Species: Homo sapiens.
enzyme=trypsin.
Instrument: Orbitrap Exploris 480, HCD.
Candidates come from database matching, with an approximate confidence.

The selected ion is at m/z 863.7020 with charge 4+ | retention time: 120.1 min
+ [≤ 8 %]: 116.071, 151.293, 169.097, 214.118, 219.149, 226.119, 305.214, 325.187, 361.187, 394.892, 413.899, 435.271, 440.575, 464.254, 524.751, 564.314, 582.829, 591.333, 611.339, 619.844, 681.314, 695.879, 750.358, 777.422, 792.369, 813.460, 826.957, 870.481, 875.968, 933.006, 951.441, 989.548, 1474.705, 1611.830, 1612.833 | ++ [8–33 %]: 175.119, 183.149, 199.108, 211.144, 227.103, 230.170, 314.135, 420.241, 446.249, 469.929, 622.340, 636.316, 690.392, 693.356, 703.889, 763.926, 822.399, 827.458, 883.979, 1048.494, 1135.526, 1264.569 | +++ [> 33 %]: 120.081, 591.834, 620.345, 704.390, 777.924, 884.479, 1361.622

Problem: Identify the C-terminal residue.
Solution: It is arginine (R).

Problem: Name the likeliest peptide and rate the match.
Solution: (+304.21)-DSENK(+304.21)GPAFVNPLIPESPEEEELFR (secure, 99%)

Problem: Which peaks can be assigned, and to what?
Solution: 120.081 imm(F), 169.097 int. PA, 175.119 y1, 183.149 int. PL-CO, 199.108 int. PE-CO, 211.144 int. PL, 214.118 int. VN, 226.119 int. GPA, 227.103 int. PE, 305.214 intact tag, 314.135 int. PES, 325.187 int. NPL, 361.187 int. FVN, 420.241 b1, 435.271 y3, 524.751 y8^2, 564.314 y4, 582.829 b5-H2O^2, 591.834 b5^2, 611.339 b6-H2O^2, 620.345 b6^2, 636.316 b3, 681.314 y11^2, 693.356 y5, 695.879 b8-NH3^2, 704.390 b8^2, 750.358 b4, 777.924 b9^2, 822.399 y6, 827.458 b10^2, 875.968 b11-NH3^2, 884.479 b11^2, 933.006 b12^2, 951.441 y7, 989.548 b13^2, 1048.494 y8, 1135.526 y9, 1264.569 y10, 1361.622 y11, 1474.705 y12

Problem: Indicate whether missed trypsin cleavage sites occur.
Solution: 1 in total, after K5.